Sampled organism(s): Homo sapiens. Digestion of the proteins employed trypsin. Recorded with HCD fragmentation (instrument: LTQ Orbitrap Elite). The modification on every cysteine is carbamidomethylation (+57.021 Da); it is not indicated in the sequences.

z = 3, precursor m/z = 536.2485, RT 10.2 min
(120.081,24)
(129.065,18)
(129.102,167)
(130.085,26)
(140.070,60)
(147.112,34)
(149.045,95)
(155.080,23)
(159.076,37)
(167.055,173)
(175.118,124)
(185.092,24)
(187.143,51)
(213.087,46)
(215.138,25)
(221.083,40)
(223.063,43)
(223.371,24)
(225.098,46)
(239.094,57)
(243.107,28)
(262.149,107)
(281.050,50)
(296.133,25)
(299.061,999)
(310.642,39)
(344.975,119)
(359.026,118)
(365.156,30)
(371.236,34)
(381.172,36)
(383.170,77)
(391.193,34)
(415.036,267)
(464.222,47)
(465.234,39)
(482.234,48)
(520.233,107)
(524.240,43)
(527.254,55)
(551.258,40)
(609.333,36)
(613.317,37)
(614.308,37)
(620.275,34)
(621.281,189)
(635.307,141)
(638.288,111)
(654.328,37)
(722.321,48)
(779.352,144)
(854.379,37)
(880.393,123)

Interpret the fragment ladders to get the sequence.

The neutral mass is 1605.724 Da for the 3+ precursor at m/z 536.2485.

y series, reading in from the C-terminus, initial value water plus a proton (19.018):
y1 175.118: +156.100 = R
y2 262.149: +87.031 = S
y3 391.193: +129.044 = E
y4 520.233: +129.040 = E
y5 621.281: +101.048 = T
y6 722.321: +101.040 = T
y7 779.352: +57.031 = G
y8 880.393: +101.041 = T
Difference between MH+ and the last y ion: 726.34 = a gap, not read here

For the b series, read from the N-terminus and start from a proton (1.007):
b2 225.098: +224.091 = perhaps H + S (order unknown)
b3 296.133: +71.035 = A
b4 383.170: +87.037 = S
b5 482.234: +99.064 = V

Joining the ladders at b 482.234 and y 880.393: 245.11 = a gap, not read here

The steps fix <224.091>ASV<245.11>TGTTEESR, where a mass stands for residues that they leave open.

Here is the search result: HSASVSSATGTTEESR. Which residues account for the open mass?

Gap 224.091 -> HS (224.091)
Gap 245.11 -> SSA (245.101)
Total: 1605.723 Da calculated, 1605.724 Da from the precursor.

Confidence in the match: very strong, 99%
Matched peaks: 175.12 (y(1)+), 225.10 (b(2)+), 262.15 (y(2)+), 296.13 (b(3)+), 365.16 (b(4)-H2O+), 381.17 (y(7)-H2O++), 383.17 (b(4)+), 391.19 (y(3)+), 464.22 (b(5)-H2O+), 482.23 (b(5)+), 520.23 (y(4)+), 551.26 (b(6)-H2O+), 621.28 (y(5)+), 638.29 (b(7)-H2O+), 722.32 (y(6)+), 779.35 (y(7)+), 880.39 (y(8)+)